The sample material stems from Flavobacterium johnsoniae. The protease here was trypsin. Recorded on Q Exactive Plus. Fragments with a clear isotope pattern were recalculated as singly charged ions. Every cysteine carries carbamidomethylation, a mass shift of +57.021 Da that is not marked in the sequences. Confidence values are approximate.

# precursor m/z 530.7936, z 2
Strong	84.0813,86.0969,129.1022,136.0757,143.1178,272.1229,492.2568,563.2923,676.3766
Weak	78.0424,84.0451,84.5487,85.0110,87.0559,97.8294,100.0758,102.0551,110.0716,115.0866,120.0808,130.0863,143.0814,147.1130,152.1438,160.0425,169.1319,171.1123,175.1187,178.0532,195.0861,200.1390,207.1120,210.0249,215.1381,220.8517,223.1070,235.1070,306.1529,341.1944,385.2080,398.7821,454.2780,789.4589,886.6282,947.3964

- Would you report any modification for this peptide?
  No, nothing to report.

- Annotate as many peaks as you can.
  84.0451: imm. E-H2O; 86.0969: imm. L/I; 102.0551: imm. E; 115.0866: a2; 136.0757: imm. Y; 143.0814: b2; 175.1187: y1; 272.1229: b3; 385.2080: b4; 492.2568: y4; 563.2923: y5; 676.3766: y6; 789.4589: y7

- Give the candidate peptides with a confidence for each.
  AAELIAGPYR, probability 0.99

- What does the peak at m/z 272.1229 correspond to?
  m/z: 272.1229 | Ion: b3 | Description: the first 3 residues (AAE), charge 1+

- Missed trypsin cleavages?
  No, none.

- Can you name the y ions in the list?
  y1, y4, y5, y6 and y7.

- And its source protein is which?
  L-glutamate gamma-semialdehyde dehydrogenase (BKM63_09760, A0A1J7CK39), residues 110 to 119 (other genes whose proteins hold it: 1).